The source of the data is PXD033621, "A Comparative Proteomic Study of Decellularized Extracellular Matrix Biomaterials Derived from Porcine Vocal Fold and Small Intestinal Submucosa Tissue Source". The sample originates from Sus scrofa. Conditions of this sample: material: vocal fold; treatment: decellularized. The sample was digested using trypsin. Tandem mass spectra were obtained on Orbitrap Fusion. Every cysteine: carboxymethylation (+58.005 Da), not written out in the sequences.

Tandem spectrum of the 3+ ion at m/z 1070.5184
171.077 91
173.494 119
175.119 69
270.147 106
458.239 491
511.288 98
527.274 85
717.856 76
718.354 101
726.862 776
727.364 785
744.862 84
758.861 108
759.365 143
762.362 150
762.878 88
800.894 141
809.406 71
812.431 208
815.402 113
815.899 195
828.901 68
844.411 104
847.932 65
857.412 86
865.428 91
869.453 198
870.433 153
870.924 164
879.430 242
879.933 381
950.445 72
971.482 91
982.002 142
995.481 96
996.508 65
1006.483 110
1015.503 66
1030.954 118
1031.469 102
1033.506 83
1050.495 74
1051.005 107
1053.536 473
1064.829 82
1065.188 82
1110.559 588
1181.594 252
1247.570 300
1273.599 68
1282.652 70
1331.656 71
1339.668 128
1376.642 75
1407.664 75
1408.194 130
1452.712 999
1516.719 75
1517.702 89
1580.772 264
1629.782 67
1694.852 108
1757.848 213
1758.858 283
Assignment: GPSGPPGPDGNKGEP[Oxidation]GVLGAP[Oxidation]GTAGPSGPSGLPGER 40%
Observed mass: 3208.533 Da
Ion assignments:
171.077 91 internal-P[Oxidation]G
173.494 119 ?
175.119 69 y1
270.147 106 internal-P[Oxidation]GV
458.239 491 y4
511.288 98 internal-P[Oxidation]GVLGA
527.274 85 y11^2
717.856 76 y16-H2O^2
718.354 101 y16-NH3^2
726.862 776 y16^2
727.364 785 y16^2 M+1
744.862 84 ?
758.861 108 b17^2
759.365 143 b17^2 M+1
762.362 150 ?
762.878 88 ?
800.894 141 ?
809.406 71 ?
812.431 208 y8
815.402 113 b18^2
815.899 195 b18^2 M+1
828.901 68 ?
844.411 104 ?
847.932 65 ?
857.412 86 ?
865.428 91 ?
869.453 198 y9
870.433 153 b20-H2O^2
870.924 164 b20-NH3^2
879.430 242 b20^2
879.933 381 b20^2 M+1
950.445 72 ?
971.482 91 ?
982.002 142 y22^2
995.481 96 ?
996.508 65 ?
1006.483 110 b23-NH3^2
1015.503 66 ?
1030.954 118 ?
1031.469 102 ?
1033.506 83 ?
1050.495 74 b24^2
1051.005 107 b24^2 M+1
1053.536 473 y11
1064.829 82 ?
1065.188 82 ?
1110.559 588 y12
1181.594 252 y13
1247.570 300 b14
1273.599 68 y28-NH3^2
1282.652 70 y14
1331.656 71 ?
1339.668 128 y15
1376.642 75 ?
1407.664 75 ?
1408.194 130 ?
1452.712 999 y16
1516.719 75 b17
1517.702 89 ?
1580.772 264 y18
1629.782 67 b18
1694.852 108 ?
1757.848 213 b20
1758.858 283 b20 M+1